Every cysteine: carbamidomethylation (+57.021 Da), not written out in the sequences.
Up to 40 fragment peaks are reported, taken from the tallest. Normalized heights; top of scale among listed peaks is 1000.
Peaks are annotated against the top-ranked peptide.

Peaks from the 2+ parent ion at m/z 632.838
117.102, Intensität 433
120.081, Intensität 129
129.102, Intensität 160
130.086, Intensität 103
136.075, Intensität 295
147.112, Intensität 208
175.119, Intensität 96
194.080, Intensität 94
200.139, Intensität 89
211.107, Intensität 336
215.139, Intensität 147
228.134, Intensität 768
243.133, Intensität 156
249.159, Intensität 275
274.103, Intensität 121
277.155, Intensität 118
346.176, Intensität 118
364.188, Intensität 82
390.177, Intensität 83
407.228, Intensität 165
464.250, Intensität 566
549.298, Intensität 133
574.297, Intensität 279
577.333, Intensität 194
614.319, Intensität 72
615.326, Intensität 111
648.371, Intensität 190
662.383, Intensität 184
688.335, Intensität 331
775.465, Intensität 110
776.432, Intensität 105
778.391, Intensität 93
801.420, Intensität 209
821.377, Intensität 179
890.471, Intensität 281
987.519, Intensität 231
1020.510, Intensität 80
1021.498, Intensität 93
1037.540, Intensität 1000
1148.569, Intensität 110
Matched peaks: 1037.540 (y9+), 228.134 (b2+), 464.250 (y4+), 211.107 (b2-NH3+), 688.335 (b6+), 136.075 (Imm-Y), 890.471 (y8+), 801.420 (b7+), 147.112 (y1+), 577.333 (y5+), 648.371 (y6+), 407.228 (y3+), 129.102 (y1-H2O+), 120.081 (Imm-F), 1148.569 (y10-NH3+), 776.432 (y7+), 130.086 (y1-NH3+), 200.139 (a2+), 390.177 (QFN internal), 1020.510 (y9-NH3+)
Best hit: VQFNQALGPYK (99%)
Modified residues: none | Share of listed intensity explained: 63% | Backbone bonds with an ion: 8 of 10 | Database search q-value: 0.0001 | Precursor neutral mass: 1263.661 Da | Residues whose order the peaks leave open: V1-Q2, P9-Y10

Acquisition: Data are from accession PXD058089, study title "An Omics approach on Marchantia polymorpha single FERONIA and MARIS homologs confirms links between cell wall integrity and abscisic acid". The sample was taken from Marchantia polymorpha. Recorded for this sample: run type: fraction series; material: thallus with rhizoids; pooled conditions: Tak-1, Tak-2, Mpfer-1, Mpmri-1; extract: strong cation exchange fractionation; fraction: SCX fraction 5. The proteins underwent trypsin digestion. Instrument: Q Exactive Plus (fragmentation by HCD).